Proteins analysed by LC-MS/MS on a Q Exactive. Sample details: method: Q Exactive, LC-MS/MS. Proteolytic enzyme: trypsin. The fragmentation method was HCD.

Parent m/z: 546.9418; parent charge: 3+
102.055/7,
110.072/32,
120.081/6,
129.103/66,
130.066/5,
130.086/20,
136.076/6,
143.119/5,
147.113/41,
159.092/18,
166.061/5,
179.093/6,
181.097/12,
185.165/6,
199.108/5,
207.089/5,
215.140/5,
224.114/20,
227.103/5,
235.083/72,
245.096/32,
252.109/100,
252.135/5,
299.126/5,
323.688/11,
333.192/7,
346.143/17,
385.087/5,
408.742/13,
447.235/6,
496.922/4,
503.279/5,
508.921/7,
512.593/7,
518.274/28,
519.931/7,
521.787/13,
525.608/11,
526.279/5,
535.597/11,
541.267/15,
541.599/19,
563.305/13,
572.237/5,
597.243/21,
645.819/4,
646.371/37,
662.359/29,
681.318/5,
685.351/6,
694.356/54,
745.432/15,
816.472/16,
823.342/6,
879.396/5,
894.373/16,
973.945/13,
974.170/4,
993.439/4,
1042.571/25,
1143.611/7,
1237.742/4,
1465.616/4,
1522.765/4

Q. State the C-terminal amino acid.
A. Lysine [K].

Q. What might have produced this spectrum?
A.
1. NHPM[+15.9949]TPEAVKANWK (confidence 99%)

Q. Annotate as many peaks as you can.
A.
  102.055 E immonium
  110.072 H immonium
  129.103 y1-H2O
  130.086 y1-NH3
  147.113 y1
  159.092 W immonium
  181.097 int. TP-H2O
  199.108 int. TP
  224.114 a2
  227.103 int. PE
  235.083 b2-NH3
  245.096 int. PM[+15.9949]
  252.109 b2
  299.126 b5 2+
  323.688 y5 2+
  333.192 y2
  346.143 int. PM[+15.9949]T
  408.742 y7 2+
  447.235 y3
  518.274 y4
  521.787 y9 2+
  525.608 precursor-CH4SO 3+
  541.267 precursor-NH3 3+
  541.599 precursor-NH3 3+ isotope
  563.305 y10-H2O 2+
  572.237 int. PM[+15.9949]TPE
  597.243 b5
  645.819 y11 2+
  646.371 y5
  662.359 y12-CH4SO 2+
  685.351 y12-H2O 2+
  694.356 y12 2+
  745.432 y6
  816.472 y7
  823.342 b7
  894.373 b8
  993.439 b9
  1042.571 y9
  1143.611 y10